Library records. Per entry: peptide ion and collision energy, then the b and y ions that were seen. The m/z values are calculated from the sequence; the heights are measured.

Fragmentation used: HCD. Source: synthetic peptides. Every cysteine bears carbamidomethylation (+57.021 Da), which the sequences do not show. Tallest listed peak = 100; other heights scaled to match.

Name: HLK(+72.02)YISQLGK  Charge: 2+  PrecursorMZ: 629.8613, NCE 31
147.113	100	y1
204.134	63	y2
251.150	75	b2
317.218	31	y3
445.277	8	y4
451.266	32	b3
504.790	11	y8++
532.309	25	y5
614.330	34	b4
645.393	10	y6
727.414	47	b5
808.456	12	y7
814.446	19	b6
942.504	29	b7
1008.572	45	y8
1055.588	11	b8
1112.610	16	b9
1121.656	2	y9

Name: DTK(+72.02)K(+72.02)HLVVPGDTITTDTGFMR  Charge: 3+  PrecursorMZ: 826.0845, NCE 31
175.119	58	y1
217.082	18	b2
306.152	9	y5++
306.159	9	y2
309.161	5	b4++
377.690	4	b5++
414.189	10	y7++
483.766	11	b7++
510.249	5	y4
571.779	10	y10++
581.827	3	b9++
611.297	47	y5
706.330	28	y13++
718.375	4	b12++
726.324	16	y6
754.373	26	b5
755.864	5	y14++
805.398	15	y15++
867.457	25	b6
928.419	100	y8
933.478	4	b16++
966.525	52	b7
1030.528	3	y18++
1041.503	13	y9
1065.594	57	b8
1130.586	1	y19++
1142.551	5	y10
1257.578	1	y11
1314.599	4	y12
1334.695	1	b11
1411.652	13	y13
1548.827	2	b13

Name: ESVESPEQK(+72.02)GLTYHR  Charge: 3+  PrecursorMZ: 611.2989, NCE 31
156.593	1	y2++
175.119	77	y1
217.082	22	b2
238.124	4	y3++
288.648	1	y4++
312.178	25	y2
316.150	9	b3
345.190	4	y5++
373.701	2	y6++
473.759	7	y7++
475.241	24	y3
532.225	6	b5
537.788	7	y8++
576.289	38	y4
602.309	18	y9++
650.836	100	y10++
689.373	10	y5
694.352	71	y11++
746.394	45	y6
758.873	6	y12++
808.407	4	y13++
851.923	3	y14++
886.379	1	b8
946.510	21	y7
1074.569	10	y8
1203.612	5	y9
1300.664	1	y10

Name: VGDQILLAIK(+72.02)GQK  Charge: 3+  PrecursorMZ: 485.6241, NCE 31
147.113	67	y1
157.097	27	b2
272.124	9	b3
275.171	10	y2
323.200	4	y5++
332.193	55	y3
358.719	15	y6++
400.183	43	b4
513.267	59	b5
532.309	64	y4
626.351	12	b6
645.393	45	y5
678.398	21	y12++
716.430	100	y6
739.435	7	b7
829.514	58	y7
942.598	12	y8

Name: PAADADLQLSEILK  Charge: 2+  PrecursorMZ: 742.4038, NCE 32
147.113	26	y1
169.097	100	b2
240.134	48	b3
260.197	23	y2
355.161	50	b4
373.281	10	y3
426.198	20	b5
502.324	11	y4
541.225	19	b6
589.356	33	y5
654.309	10	b7
658.359	4	y12++
702.440	19	y6
782.368	8	b8
830.498	17	y7
895.452	8	b9
943.582	16	y8
982.484	6	b10
1058.609	26	y9
1111.527	4	b11
1129.646	22	y10
1224.611	1	b12
1244.673	18	y11
1315.710	37	y12
1386.747	21	y13

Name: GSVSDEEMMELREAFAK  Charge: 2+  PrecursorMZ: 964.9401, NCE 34
145.061	12	b2
147.113	53	y1
218.150	61	y2
244.129	21	b3
331.161	21	b4
365.218	30	y3
436.255	19	y4
565.298	8	y5
575.231	7	b6
613.307	5	y10++
677.828	5	y11++
704.273	8	b7
721.399	36	y6
742.350	13	y12++
799.863	8	y13++
834.483	54	y7
843.379	23	y14++
963.526	52	y8
1094.566	91	y9
1225.607	100	y10
1354.649	71	y11
1364.582	7	b12
1483.692	42	y12
1493.625	12	b13
1564.662	11	b14
1598.719	36	y13
1685.751	61	y14
1782.767	7	b16
1784.819	12	y15

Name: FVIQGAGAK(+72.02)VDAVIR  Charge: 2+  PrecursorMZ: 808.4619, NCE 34
175.119	12	y1
247.144	46	b2
288.203	5	y2
360.228	5	b3
387.271	4	y3
436.764	1	y7++
458.309	25	y4
488.287	1	b4
522.298	1	b10++
545.308	2	b5
573.336	14	y5
616.345	2	b6
628.852	1	y12++
672.404	16	y6
744.404	1	b8
872.520	21	y7
943.557	14	y8
1000.579	56	y9
1043.588	9	b10
1071.616	23	y10
1128.637	100	y11
1256.696	31	y12
1369.780	17	y13

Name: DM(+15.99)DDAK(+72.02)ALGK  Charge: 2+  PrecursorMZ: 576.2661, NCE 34
147.113	100	y1
204.134	63	y2
263.070	36	b2
317.218	16	y3
388.255	30	y4
588.372	17	y5
659.409	17	y6
774.436	20	y7

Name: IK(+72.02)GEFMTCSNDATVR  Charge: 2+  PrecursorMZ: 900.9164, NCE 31
175.119	100	y1
274.187	11	y2
314.207	80	b2
371.229	31	b3
375.235	9	y3
446.272	25	y4
500.271	24	b4
561.299	11	y5
577.750	11	y10++
647.340	4	b5
675.342	6	y6
715.806	4	y12++
762.374	20	y7
778.380	10	b6
879.428	9	b7
1023.452	1	y9
1487.625	6	y13
1527.645	1	b13

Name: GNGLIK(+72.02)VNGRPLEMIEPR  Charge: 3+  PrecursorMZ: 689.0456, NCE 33
172.072	12	b2
175.119	18	y1
229.093	23	b3
272.172	55	y2
342.177	7	b4
401.214	2	y3
455.261	2	b5
492.763	1	y8++
514.298	2	y4
570.813	2	y9++
599.324	11	y10++
645.339	7	y5
656.346	35	y11++
705.880	64	y12++
774.381	2	y6
805.938	100	y13++
862.480	96	y14++
887.466	1	y7
897.483	1	b16++
919.022	9	y15++
947.533	19	y16++
984.518	15	y8
1081.611	1	b10
1311.684	2	y11

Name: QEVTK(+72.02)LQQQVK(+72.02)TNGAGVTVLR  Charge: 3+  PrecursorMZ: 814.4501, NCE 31
175.119	100	y1
258.108	41	b2
288.203	24	y2
357.177	25	b3
387.271	3	y3
450.245	5	b7++
458.225	11	b4
488.319	15	y4
578.304	3	b9++
587.388	9	y5
627.838	1	b10++
644.409	4	y6
658.341	99	b5
715.446	1	y7
771.425	7	b6
772.468	3	y8
863.952	1	b14++
886.510	24	y9
899.471	15	b15++
1077.574	1	b19++
1155.600	2	b9
1187.674	22	y11
1254.669	1	b10
1286.743	12	y12
1414.801	1	y13